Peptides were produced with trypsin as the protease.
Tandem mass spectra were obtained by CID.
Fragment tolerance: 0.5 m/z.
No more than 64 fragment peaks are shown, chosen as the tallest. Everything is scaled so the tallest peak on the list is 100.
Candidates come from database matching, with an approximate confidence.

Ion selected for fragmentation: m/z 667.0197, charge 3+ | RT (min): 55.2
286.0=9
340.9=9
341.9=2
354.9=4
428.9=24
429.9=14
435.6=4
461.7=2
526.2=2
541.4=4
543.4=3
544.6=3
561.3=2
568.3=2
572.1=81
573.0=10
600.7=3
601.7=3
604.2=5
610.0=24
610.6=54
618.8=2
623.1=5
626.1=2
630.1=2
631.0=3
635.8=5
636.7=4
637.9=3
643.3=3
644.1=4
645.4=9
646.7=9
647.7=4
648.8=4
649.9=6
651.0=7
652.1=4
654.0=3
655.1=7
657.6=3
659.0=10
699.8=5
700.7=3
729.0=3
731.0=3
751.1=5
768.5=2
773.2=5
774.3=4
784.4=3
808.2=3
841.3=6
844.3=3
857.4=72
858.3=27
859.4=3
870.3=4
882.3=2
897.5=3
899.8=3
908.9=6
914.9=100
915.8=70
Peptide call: AVDPAFQGAGSKPGLEIWR
Confidence in the match: 85%
Not ruled out: n/a
PTMs: none; Chemical formula: C91H139N25O26; Calculated mass: 1998.0323 Da; Backbone bonds with an ion: 3 of 18; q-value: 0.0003; Precursor neutral mass: 1998.037 Da; Residues the ladder does not order: A1-V2, P4-K12, P13-R19
Ion assignments:
* 286.0 = b3
* 572.1 = y10^2 or y16^3
* 610.6 = y17^3
* 857.4 = b9 or y16^2
* 870.3 = y7
* 914.9 = y17^2